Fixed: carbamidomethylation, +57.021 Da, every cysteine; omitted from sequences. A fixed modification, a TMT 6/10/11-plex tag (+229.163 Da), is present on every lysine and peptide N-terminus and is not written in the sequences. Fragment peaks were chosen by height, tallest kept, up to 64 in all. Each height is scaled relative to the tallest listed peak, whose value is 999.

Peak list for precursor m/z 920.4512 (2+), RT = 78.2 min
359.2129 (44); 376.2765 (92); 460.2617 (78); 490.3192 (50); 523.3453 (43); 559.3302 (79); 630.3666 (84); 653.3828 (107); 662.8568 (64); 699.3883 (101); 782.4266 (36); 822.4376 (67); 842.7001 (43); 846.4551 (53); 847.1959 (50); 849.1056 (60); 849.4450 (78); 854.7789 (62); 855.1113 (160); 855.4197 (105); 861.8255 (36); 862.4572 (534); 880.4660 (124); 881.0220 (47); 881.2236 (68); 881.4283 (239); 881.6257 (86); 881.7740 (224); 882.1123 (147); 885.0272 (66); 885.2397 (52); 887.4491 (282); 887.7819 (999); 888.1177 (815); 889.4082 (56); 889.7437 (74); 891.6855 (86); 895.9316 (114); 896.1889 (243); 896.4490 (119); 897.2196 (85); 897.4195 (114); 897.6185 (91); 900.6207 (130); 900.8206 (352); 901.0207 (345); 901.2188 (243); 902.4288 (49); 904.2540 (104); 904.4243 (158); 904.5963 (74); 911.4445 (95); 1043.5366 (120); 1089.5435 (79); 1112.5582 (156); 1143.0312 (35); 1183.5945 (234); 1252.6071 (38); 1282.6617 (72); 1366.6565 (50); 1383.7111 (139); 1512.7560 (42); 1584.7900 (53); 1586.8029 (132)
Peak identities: 376.2765: y1, 490.3192: y2, 653.3828: y3, 782.4266: y4, 1043.5366: y6, 359.2129: b1, 460.2617: b2, 559.3302: b3, 630.3666: b4, 1112.5582: y7-H3PO4, 1183.5945: y8-H3PO4, 1282.6617: y9-H3PO4, 1383.7111: y10-H3PO4, 699.3883: b5-H3PO4, 846.4551: b6-H3PO4, 1089.5435: b8-H3PO4, 1252.6071: b9-H3PO4, 1366.6565: b10-H3PO4, 911.4445: parent-H2O²⁺
Call: ETVAS[+79.9663]FNEYNK
Match confidence: 0.99
Could also be: nothing close
Elemental formula: C73[13C]8H125N16[15N]2O28P | Error: +1.1 ppm | Cleavages seen: 9 of 10 | Source protein: Formin 1 (PF3D7_0530900, Q8I3F9) | Taxon: Plasmodium falciparum | Neutral mass: 1838.888 Da

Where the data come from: The specimen is from Plasmodium falciparum 3D7. Protein digestion was performed with trypsin. Which instrument and fragmentation? Orbitrap Eclipse and CID.